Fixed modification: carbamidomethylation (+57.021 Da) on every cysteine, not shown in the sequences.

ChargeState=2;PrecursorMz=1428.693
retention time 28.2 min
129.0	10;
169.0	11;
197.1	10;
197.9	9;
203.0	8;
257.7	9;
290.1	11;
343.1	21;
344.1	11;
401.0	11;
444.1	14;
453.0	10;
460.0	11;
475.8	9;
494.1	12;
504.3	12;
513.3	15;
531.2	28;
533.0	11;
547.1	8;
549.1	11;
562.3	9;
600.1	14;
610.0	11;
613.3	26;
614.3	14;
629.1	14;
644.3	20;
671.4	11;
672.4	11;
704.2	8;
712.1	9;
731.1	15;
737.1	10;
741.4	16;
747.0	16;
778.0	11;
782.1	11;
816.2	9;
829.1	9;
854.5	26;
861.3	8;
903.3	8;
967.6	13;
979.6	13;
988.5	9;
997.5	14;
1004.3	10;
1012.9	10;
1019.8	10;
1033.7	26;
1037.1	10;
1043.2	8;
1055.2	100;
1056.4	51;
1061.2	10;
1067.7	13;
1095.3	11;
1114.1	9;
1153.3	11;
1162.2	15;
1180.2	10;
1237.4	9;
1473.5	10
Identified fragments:
* 343.1 = y3 +PVK
* 444.1 = y4 +T
* 531.2 = y5 +S
* 644.3 = y6 +I
* 903.3 = y8 +CV
* 1004.3 = y9 +T
* 1055.2 = y19(2+)
* 741.4 = b12(2+)
* 129.0 = y1-H2O
Top hit: IKDEFNLETYMPANGETCVISTPVK (prob. 0.90)
Calculated monoisotopic mass: 2855.3721 Da; Bonds covered: 8 of 24; Measured neutral mass: 2855.371 Da

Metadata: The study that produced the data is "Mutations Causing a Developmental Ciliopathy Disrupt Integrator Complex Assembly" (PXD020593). Species in the dataset: Drosophila melanogaster and Homo sapiens. Sample conditions: strain: S2. Enzyme used for proteolysis: trypsin. Measured on Orbitrap Fusion. Fragment m/z values are accurate only to about 0.5.